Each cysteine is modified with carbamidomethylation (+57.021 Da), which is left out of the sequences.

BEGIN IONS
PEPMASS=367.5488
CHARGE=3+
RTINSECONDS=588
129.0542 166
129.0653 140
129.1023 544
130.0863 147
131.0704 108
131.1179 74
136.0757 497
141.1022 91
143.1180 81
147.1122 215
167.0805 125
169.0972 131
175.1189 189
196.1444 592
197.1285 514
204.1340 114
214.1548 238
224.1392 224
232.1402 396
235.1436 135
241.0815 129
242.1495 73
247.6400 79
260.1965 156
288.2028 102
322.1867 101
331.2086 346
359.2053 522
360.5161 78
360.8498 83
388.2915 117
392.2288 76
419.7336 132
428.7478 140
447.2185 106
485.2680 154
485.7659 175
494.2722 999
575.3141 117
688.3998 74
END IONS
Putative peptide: IQEENVKLK
Confidence in the match: very strong
Next best: none
Monoisotopic mass: 1099.6237 Da; Bonds covered: 5 of 8; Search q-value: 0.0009; Measured neutral mass: 1099.625 Da; Residues the ladder does not order: E3-V6
Peak assignments: 129.1023 -> y1-H2O | 130.0863 -> y1-NH3 | 147.1122 -> y1 | 214.1548 -> a2 | 224.1392 -> b2-H2O | 242.1495 -> b2 | 260.1965 -> y2 | 388.2915 -> y3 | 485.2680 -> y8-H2O^2+ | 485.7659 -> y8-NH3^2+ | 494.2722 -> y8^2+

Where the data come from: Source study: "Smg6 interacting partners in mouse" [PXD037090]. Taxonomy: Mus musculus. Sample details: material: testis lysate; treatment: immunoprecipitation with anti-SMG7. Cleaved with trypsin. Acquisition: HCD on LTQ Orbitrap Elite.